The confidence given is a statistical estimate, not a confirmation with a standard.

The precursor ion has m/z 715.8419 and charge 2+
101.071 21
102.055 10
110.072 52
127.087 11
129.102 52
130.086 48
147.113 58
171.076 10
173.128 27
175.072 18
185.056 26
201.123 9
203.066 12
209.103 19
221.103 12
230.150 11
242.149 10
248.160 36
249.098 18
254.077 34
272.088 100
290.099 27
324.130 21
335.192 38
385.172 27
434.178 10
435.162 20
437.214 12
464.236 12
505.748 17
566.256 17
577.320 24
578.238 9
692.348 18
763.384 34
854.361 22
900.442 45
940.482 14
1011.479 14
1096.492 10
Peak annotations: 147.113: y1 +K, 248.160: y2 +T, 335.192: y3 +S, 464.236: y4 +E, 577.320: y5 +L, 692.348: y6 +D, 763.384: y7 +A, 900.442: y8 +H, 203.066: b2 +DS, 290.099: b3 +S, 854.361: b8, 1096.492: b10 +LE, 129.102: y1-H2O, 130.086: y1-NH3, 230.150: y2-H2O, 1011.479: y9-NH3, 505.748: y9-H2O++, 185.056: b2-H2O, 272.088: b3-H2O, 385.172: b4-H2O, 175.072: a2, 173.128: internal SI-CO, 201.123: internal SI, 209.103: internal HA, 242.149: internal IQ, 324.130: internal HAD, 437.214: internal HADL, 101.071: imm Q, 102.055: imm E, 110.072: imm H
Best match: DSSIQHADLESTK
Match confidence: firm
Alternatives: none in contention
Theoretical neutral mass: 1429.6685 Da | Precursor error: +0.5 ppm | Share of listed intensity explained: 84% | Bonds covered: 10 of 12 | Residues the ladder does not order: D1-S2, I4-Q5

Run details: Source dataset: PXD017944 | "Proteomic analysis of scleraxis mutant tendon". The sample material stems from Mus musculus. Conditions of this sample: material: plantaris tendon; genotype: scleraxis mutant; treatment: mechanical overload; time: 7 days overload; extract: 4 M guanidine-HCl soluble fraction. Protein digestion was performed with trypsin. The spectra were recorded on Q Exactive.